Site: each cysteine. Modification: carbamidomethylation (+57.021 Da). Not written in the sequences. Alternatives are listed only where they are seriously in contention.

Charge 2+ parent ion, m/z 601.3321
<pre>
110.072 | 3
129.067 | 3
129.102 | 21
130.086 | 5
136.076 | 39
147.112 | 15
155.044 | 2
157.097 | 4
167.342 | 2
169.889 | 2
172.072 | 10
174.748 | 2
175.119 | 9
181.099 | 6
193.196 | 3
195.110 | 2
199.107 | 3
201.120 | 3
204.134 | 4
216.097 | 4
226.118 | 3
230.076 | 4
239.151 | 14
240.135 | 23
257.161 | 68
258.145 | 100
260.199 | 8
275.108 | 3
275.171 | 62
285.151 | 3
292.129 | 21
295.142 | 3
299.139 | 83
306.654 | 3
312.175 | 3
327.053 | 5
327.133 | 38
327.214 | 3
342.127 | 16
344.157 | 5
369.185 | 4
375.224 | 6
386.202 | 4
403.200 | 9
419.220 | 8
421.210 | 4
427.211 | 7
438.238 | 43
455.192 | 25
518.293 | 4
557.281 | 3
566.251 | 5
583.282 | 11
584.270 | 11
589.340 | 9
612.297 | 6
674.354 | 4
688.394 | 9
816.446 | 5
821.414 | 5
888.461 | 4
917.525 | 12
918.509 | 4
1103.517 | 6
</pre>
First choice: GNITQVAVSGAGK
Probability: 99%
Modified residues: none | Formula: C50H88N16O18 | Theoretical neutral mass: 1200.6463 Da | Mass error: +2.8 ppm | Intensity explained: 41% | Bond coverage: 10 of 12 | Residues the ladder does not order: G1-N2, S9-G10
Peaks accounted for: 129.102 (y(1)-18), 130.086 (y(1)-17), 147.112 (y(1)), 155.044 (b(2)-17), 172.072 (b(2)), 204.134 (y(2)), 216.097 (internal-SGA), 257.161 (a(3)), 258.145 (y(3)-17), 275.171 (y(3)), 285.151 (b(3)), 386.202 (b(4)), 419.220 (y(5)), 518.293 (y(6)), 589.340 (y(7)), 688.394 (y(8)), 816.446 (y(9))

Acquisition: Recorded for this sample: organism: Paraescarpia echinospica with endosymbiont; material: trophosome; setting: deep-sea cold seep. Peptides were produced with trypsin as the protease. Acquired on LTQ Orbitrap.